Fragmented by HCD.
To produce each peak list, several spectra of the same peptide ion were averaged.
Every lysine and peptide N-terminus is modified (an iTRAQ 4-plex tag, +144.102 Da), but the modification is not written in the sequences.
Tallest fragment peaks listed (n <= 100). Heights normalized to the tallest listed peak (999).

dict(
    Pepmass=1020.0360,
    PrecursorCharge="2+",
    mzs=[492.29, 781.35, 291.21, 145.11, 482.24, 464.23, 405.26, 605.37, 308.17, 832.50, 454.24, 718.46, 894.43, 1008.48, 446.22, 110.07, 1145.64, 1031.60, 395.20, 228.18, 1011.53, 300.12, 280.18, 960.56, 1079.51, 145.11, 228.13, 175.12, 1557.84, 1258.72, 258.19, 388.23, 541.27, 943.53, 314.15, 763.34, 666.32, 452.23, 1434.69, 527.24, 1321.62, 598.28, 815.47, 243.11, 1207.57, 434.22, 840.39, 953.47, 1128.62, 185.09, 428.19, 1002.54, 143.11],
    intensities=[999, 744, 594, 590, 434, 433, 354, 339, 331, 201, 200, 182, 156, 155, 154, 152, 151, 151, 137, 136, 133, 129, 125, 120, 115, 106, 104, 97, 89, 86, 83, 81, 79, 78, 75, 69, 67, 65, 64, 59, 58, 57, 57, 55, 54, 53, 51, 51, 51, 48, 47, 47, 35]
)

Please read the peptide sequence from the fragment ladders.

The precursor ion at m/z 1020.0360 carries charge 2+, so its neutral mass is 2038.057 Da.

With water plus a proton (19.018) as the starting point, the y ladder from the C-terminus reads:
y1 291.21: +272.19 = K(+144.10)
y2 405.26: +114.05 = N
y3 492.29: +87.03 = S
y4 605.37: +113.08 = L/I
y5 718.46: +113.09 = L/I
y6 832.50: +114.04 = N
y7 960.56: +128.06 = Q
y8 1031.60: +71.04 = A
y9 1145.64: +114.04 = N
y10 1258.72: +113.08 = L/I
y? 1557.84: +299.12 = an unresolved gap
Going from the last y ion to the whole peptide (MH+): 481.22 = an unresolved gap

From the N-terminus, the b series, with one proton (1.007) as its origin:
b1 308.17: +307.16 = Y with the terminal +144.10
b2 395.20: +87.03 = S
b3 482.24: +87.04 = S
b5 666.32: +184.08 = a mass that would fit P + S
b6 781.35: +115.03 = D
b7 894.43: +113.08 = L/I
b8 1008.48: +114.05 = N
b9 1079.51: +71.03 = A
b10 1207.57: +128.06 = Q
b11 1321.62: +114.05 = N
b12 1434.69: +113.07 = L/I

These steps get as far as YSS[184.08 Da]DLNAQNLLSNK, leaving the gaps open. Mass does not tell L from I, so L stands for either.

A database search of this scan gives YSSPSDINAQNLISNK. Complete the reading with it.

Gap 184.08 -> PS (184.085)
Whole peptide: calculated 2038.057 Da, measured 2038.057.

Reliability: firm
Fragment annotation: cleaved tag (145.11), internal SP (185.09), internal IN (228.13), internal QN (243.11), a1 (280.18), y1 (291.21), internal PSD (300.12), b1 (308.17), internal NAQ (314.15), y2-17 (388.23), b2 (395.20), y2 (405.26), internal NAQN (428.19), a3 (454.24), b3-18 (464.23), b3 (482.24), y3 (492.29), internal PSDIN (527.24), internal PSDINA (598.28), y4 (605.37), b5 (666.32), y5 (718.46), b6-18 (763.34), b6 (781.35), y6-17 (815.47), y6 (832.50), b7 (894.43), y7-17 (943.53), y7 (960.56), b8 (1008.48), p-17^2+ (1011.53), y8 (1031.60), b9 (1079.51), y9-17 (1128.62), y9 (1145.64), b10 (1207.57), y10 (1258.72), b11 (1321.62), b12 (1434.69), y13 (1557.84)